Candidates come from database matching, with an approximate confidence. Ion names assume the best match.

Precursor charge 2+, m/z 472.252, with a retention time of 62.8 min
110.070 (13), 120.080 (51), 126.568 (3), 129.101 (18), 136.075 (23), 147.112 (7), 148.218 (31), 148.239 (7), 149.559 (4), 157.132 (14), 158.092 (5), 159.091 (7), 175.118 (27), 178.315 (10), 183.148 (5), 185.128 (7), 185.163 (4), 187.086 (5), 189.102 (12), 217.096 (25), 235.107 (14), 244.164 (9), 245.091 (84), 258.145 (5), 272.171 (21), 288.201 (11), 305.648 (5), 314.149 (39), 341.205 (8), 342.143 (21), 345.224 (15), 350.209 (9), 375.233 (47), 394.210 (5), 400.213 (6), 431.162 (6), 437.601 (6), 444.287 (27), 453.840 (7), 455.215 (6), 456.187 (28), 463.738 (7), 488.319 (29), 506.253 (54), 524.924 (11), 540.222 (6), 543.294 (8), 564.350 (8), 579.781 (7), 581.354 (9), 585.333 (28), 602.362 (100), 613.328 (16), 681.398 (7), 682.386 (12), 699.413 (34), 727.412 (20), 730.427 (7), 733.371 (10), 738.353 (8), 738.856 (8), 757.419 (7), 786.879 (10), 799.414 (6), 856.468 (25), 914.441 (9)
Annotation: y1+ +R = 175.118, y2+ +I = 288.201, y3+ +S = 375.233, y4+ +L = 488.319, y5+ +N = 602.362, y6+ +P = 699.413, y6++ = 350.209, b2+ +D(-h2o)F = 245.091, b3+ +P = 342.143, b4+ +N = 456.187, y1-NH3+ = 158.092, y5-NH3+ = 585.333, y6-H2O+ = 681.398, y6-NH3+ = 682.386, y6-H2O++ = 341.205, a2+ = 217.096, a3+ = 314.149, prec-NH3++ = 463.738, Imm-F = 120.080
Sequence: D(-h2o)FPNLSIR
Confidence in the match: probable, 90%
PTMs: dehydration on D1
Chemical formula: C43H66N12O12
Calculated mass: 942.4923 Da
Bonds covered: 6 of 7
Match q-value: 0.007
Residues whose order the peaks leave open: D1-F2

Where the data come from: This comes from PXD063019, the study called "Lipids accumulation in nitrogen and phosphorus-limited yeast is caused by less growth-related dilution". Organisms in this study: Yarrowia lipolytica and Rhodotorula toruloides. Protein cleavage by trypsin. Fragmentation was carried out by HCD.